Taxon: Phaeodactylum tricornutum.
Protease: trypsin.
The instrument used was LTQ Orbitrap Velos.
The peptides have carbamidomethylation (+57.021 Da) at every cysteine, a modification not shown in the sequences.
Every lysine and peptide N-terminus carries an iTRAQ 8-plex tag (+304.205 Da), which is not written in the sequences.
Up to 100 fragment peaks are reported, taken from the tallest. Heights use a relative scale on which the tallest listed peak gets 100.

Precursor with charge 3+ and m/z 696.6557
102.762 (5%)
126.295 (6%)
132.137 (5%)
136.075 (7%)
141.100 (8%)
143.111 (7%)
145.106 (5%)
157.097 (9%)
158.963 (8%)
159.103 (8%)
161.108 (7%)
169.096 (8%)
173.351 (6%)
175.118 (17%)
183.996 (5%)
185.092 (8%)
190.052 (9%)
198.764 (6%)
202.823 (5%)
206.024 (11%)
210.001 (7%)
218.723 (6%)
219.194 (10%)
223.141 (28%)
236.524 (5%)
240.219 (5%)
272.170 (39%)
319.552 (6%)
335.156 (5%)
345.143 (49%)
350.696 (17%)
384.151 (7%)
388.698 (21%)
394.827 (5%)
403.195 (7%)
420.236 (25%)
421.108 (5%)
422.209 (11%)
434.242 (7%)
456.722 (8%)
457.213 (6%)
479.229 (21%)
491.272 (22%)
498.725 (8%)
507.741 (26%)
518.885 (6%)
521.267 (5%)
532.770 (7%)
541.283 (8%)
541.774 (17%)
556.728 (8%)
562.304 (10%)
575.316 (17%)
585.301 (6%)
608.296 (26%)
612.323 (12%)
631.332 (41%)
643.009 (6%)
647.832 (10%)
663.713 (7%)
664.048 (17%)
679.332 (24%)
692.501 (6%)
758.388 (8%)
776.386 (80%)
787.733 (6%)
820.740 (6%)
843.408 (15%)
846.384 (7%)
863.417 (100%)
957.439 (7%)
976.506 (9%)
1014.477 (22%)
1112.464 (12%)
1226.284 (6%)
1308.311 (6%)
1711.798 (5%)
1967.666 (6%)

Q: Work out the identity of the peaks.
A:
175.118: y1 +R
521.267: y5
608.296: y6 +S
679.332: y7 +A
776.386: y8 +P
388.698: y8++
863.417: y9 +S
976.506: y10 +I
420.236: b1 +D
491.272: b2 +A
562.304: b3 +A
1112.464: b8
403.195: y4-NH3
758.388: y8-H2O
846.384: y9-NH3
631.332: b4-H3PO4
843.408: b6-H3PO4
957.439: b7-H3PO4
1014.477: b8-H3PO4
141.100: int(PA-CO)
157.097: int(SP-CO)
169.096: int(PA)
185.092: int(SP)
384.151: int(PDNG)

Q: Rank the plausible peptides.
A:
1. DAAS(+79.97)PDNGISPASTSSAR, 0.99

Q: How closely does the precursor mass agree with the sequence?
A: Since the calculated m/z is 696.6564, the error works out to -1.1 ppm.